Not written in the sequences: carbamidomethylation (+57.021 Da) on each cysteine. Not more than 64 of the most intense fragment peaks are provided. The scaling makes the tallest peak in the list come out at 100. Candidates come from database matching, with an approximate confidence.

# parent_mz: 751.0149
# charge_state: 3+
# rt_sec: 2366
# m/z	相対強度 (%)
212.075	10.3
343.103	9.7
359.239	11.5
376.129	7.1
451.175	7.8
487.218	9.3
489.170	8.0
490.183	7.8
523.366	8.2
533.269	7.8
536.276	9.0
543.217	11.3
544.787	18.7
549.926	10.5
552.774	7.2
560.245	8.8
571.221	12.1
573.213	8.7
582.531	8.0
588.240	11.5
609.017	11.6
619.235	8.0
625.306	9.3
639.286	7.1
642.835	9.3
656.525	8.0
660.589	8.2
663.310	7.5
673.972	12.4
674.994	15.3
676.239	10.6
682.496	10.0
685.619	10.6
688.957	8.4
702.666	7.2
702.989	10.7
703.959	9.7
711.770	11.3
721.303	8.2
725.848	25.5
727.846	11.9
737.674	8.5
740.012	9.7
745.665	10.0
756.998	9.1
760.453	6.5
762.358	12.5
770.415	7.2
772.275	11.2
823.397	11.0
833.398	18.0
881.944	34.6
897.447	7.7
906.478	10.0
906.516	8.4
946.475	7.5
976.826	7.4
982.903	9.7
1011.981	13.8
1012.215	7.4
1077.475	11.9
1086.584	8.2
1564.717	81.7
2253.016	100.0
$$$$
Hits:
- DNMQVVNCTTPANYFHALR | 90%
Modified residues: only the fixed ones
Monoisotopic mass: 2250.0310 Da
Mass error: -3.6 ppm
Matched intensity: 30%
Bond coverage: 6 of 18
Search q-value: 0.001
Organism: Caulobacter vibrioides
Cleavage: one end was not made by the enzyme
Order not fixed by the main ion series: D1-Q4, C8-T10, P11-H16, A17-R19
Peak annotations:
359.239	y3
544.787	y9^2
725.848	y12^2
1564.717	y13
881.944	y15^2
489.170	b4
588.240	b5
536.276	y9-17^2
823.397	y14-18^2
343.103	b3-18
571.221	b5-17
560.245	a5
376.129	int(NCT)

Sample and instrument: The sample comes from Caulobacter vibrioides NA1000. Recorded for this sample: strain: NA1000; medium: PYE. Digestion: trypsin. For these measurements the instrument was timsTOF Pro.